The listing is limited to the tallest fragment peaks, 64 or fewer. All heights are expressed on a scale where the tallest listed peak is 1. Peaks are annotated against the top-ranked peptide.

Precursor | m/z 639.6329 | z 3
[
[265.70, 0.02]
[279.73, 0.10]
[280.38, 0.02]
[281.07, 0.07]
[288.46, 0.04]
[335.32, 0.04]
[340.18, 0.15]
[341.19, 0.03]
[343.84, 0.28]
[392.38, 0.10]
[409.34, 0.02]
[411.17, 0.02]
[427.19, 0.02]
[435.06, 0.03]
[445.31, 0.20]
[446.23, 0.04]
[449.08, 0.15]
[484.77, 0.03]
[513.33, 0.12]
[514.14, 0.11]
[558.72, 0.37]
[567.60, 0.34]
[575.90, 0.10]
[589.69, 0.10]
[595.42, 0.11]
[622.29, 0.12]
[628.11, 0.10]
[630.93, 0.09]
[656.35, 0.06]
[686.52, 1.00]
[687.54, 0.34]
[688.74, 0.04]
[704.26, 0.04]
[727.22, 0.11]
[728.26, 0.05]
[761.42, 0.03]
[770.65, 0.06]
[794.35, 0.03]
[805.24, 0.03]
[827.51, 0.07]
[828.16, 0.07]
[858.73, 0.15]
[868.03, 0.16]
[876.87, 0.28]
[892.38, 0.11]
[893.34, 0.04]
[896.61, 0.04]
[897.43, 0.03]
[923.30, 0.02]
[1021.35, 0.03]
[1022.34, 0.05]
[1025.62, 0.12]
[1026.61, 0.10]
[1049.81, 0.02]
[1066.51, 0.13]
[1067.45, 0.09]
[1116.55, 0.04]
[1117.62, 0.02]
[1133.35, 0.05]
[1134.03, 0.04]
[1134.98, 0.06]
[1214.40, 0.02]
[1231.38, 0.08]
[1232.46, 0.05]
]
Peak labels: b3 2+ or y4-H2O 2+ 279.73; y2 281.07; b4 2+ or y5-H2O 2+ 343.84; b5 2+ 392.38; y3 409.34; b2 445.31; b2 M+1 446.23; b7 2+ 513.33; y9-H2O 2+ 558.72; b4 686.52; b4 M+1 687.54; y5 704.26; y7-H3PO4 794.35; y6 805.24; b13-H3PO4 2+ 827.51; b13 2+ 876.87; y7 892.38; y7 M+1 893.34; b6 896.61; y8 1021.35; b7 1025.62; b7 M+1 1026.61
First choice: [+229.1629]-TNLQPLESTQS[+79.9663]QDF (confidence 90%); alternatively [+229.1629]-TNLQPLEST[+79.9663]QSQDF (confidence 5%)
Molecular formula: C76[13C]4H127N19[15N]O32P; Monoisotopic mass: 1915.8767 Da; Precursor mass error: +0.1 ppm; Intensity explained: 54%; Backbone bonds with an ion: 10 of 13; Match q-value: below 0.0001

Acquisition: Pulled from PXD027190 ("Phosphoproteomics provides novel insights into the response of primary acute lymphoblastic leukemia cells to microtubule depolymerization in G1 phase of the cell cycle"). The sample material stems from Homo sapiens. Recorded for this sample: strain: ALL-5 primary acute lymphoblastic leukemia cells; material: cells (G1 phase, elutriated); health: acute lymphoblastic leukemia; medium: Iscove's Modified Dulbecco's Medium with supplements; extract: phosphopeptide enriched (TiO2 and Fe-NTA). The protein sample was treated with trypsin for digestion. Acquisition was done on Orbitrap Fusion Lumos. MS2 resolution: low (0.5 m/z tolerance).